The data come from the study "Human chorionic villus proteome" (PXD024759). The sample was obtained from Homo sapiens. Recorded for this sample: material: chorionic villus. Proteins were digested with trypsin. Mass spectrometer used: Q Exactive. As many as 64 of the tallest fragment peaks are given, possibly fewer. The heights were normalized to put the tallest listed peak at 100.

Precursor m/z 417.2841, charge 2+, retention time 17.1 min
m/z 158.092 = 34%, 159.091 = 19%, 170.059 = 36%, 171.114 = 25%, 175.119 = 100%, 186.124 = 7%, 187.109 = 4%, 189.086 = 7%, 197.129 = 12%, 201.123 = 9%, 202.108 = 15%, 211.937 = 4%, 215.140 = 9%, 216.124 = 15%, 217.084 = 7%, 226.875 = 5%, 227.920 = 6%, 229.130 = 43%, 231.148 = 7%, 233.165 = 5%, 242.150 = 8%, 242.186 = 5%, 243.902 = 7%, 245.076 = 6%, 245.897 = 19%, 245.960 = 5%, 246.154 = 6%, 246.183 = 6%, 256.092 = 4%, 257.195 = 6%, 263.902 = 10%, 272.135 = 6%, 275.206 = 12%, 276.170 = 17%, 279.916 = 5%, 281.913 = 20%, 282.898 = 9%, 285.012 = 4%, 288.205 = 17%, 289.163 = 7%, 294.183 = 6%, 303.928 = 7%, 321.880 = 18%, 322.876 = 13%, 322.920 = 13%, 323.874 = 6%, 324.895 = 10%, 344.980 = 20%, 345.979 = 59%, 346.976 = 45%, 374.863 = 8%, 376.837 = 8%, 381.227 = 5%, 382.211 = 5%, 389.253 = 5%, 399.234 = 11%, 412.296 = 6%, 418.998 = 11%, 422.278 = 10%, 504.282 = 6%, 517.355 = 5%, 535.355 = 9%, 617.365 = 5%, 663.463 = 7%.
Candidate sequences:
#1 IGKIFKK	very likely
Monoisotopic mass: 832.5535 Da
Bond coverage: 4 of 6
Protein match: Grainyhead-like protein 1 homolog (GRHL1, Q9NZI5)
Residues: 571-577
Species: Homo sapiens
Residues whose order the peaks leave open: I1-G2
Labelled peaks: 171.114 is b(2), 275.206 is y(2), 412.296 is b(4), 422.278 is y(3), 517.355 is y(4)-H2O, 535.355 is y(4), 663.463 is y(5)